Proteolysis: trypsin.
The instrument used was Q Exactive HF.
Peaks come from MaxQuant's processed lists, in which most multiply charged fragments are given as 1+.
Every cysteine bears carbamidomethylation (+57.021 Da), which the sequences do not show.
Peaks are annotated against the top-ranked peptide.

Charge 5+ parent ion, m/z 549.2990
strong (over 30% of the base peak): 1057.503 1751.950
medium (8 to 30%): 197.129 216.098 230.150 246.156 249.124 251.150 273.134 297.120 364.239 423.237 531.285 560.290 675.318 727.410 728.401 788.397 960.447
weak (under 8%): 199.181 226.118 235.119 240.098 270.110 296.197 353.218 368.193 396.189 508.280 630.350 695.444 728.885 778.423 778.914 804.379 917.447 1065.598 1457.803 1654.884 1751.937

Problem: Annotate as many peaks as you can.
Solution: {"internal PV": 197.129, "b2": 216.098, "internal TK": 230.150, "internal HP": 235.119, "internal FT": 249.124, "internal IH": 251.150, "internal PGD": 270.110, "internal PVV": 296.197, "internal PVVG": 353.218, "y3": 423.237, "y4": 560.290, "y17+++": 630.350, "y5": 675.318, "b21+++": 728.401, "y13++": 728.885, "y14++": 778.423, "y6": 788.397, "y8": 960.447, "y9": 1057.503, "y15": 1654.884, "y16": 1751.950}

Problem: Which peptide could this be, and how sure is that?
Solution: SQQANVLIHPVVGLTKPGDIDHFTR (99%)

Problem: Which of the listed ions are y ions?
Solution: y3, y4, y5, y6, y8, y9, y13, y14, y15, y16 and y17.

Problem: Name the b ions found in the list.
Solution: b2 and b21.

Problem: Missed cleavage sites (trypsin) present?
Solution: None were missed.